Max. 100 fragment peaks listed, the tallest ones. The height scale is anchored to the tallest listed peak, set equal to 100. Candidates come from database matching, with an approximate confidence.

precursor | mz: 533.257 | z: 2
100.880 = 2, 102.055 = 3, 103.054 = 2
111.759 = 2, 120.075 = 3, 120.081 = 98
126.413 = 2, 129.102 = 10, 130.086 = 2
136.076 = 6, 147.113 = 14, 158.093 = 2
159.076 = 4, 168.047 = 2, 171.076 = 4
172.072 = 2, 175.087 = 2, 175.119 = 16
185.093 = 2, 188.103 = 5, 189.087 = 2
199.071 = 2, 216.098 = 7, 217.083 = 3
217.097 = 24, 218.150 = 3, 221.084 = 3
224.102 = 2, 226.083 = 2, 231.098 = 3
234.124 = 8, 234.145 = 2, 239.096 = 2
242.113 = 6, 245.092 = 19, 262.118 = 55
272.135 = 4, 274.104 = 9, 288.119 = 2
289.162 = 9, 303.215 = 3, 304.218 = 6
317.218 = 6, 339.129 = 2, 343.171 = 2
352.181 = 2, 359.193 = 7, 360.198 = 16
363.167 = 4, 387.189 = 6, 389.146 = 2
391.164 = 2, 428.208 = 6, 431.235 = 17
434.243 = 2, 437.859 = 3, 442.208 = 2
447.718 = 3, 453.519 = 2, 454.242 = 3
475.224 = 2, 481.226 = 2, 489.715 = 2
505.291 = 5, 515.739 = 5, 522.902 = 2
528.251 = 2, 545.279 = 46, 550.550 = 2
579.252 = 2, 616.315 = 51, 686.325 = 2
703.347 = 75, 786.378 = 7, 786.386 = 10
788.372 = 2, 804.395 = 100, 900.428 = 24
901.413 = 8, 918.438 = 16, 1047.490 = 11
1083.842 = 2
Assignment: FNTSANAANR, confident, 99%
Modified residues: none
Share of listed intensity explained: 74%
Precursor neutral mass: 1064.499 Da
Annotation:
y1	175.119
y2	289.162
y3	360.198
y4	431.235
y5	545.279
y6	616.315
y7	703.347
y7++	352.181
y8	804.395
y9	918.438
b2	262.118
b3	363.167
y1-NH3	158.093
y2-NH3	272.135
y3-NH3	343.171
y5-NH3	528.251
y7-NH3	686.325
y8-H2O	786.386
y9-H2O	900.428
y9-NH3	901.413
b2-NH3	245.092
a2	234.124
internal SA	159.076
internal TS-H2O	171.076
internal NT-CO	188.103
internal TS	189.087
internal NT	216.098
immonium F	120.081

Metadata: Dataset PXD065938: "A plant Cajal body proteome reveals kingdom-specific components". Material from Nicotiana benthamiana was analysed. Recorded for this sample: material: leaf nuclear fractions and isolated Cajal bodies; extract: fluorescence-activated sorted nuclei and particles, crosslink reversed; method: label-free, Orbitrap Exploris 480, top20 HCD; pooled peak list. The protease here was trypsin. Note that fragments of known charge are reported as if singly charged.